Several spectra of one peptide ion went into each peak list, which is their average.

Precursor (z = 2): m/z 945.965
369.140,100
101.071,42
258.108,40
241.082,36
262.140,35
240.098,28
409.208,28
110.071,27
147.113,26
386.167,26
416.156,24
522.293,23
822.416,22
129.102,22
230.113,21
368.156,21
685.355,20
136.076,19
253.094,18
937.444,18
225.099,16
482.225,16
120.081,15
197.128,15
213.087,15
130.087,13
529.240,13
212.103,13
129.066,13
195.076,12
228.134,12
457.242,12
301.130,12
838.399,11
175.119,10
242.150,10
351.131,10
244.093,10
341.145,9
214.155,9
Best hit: QEQLENLVN[Deamidated]HYLFDK, probability 95%
PTMs: deamidation on N9 | Monoisotopic mass: 1889.9159 Da | Backbone bonds with an ion: 9 of 14 | Organism: Escherichia coli | Residues the ladder does not order: Q1-E2, L4-V8
Identified fragments:
369.140,100 "b3-NH3"
101.071,42 "a1"
258.108,40 "b2"
241.082,36 "b2-NH3"
262.140,35 "y2"
240.098,28 "b2-H2O"
409.208,28 "y3"
110.071,27 "immonium H"
147.113,26 "y1"
386.167,26 "b3"
416.156,24 "int(N[Deamidated]HY)"
522.293,23 "y4"
822.416,22 "y6"
129.102,22 "y1-H2O"
230.113,21 "a2"
368.156,21 "b3-H2O"
685.355,20 "y5"
136.076,19 "immonium Y"
253.094,18 "int(N[Deamidated]H)"
937.444,18 "y7"
225.099,16 "int(N[Deamidated]H-CO)"
482.225,16 "b4-NH3"
120.081,15 "immonium F"
197.128,15 "none"
213.087,15 "none"
130.087,13 "y1-NH3"
529.240,13 "int(N[Deamidated]HYL)"
212.103,13 "none"
129.066,13 "none"
195.076,12 "none"
228.134,12 "int(NL)"
457.242,12 "none"
301.130,12 "int(HY)"
838.399,11 "b7-NH3"
175.119,10 "none"
242.150,10 "int(QL)"
351.131,10 "none"
244.093,10 "int(EN)"
341.145,9 "none"
214.155,9 "int(QL-CO)"

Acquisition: In terms of species, the sample is from Escherichia coli. Ions fragmented via HCD.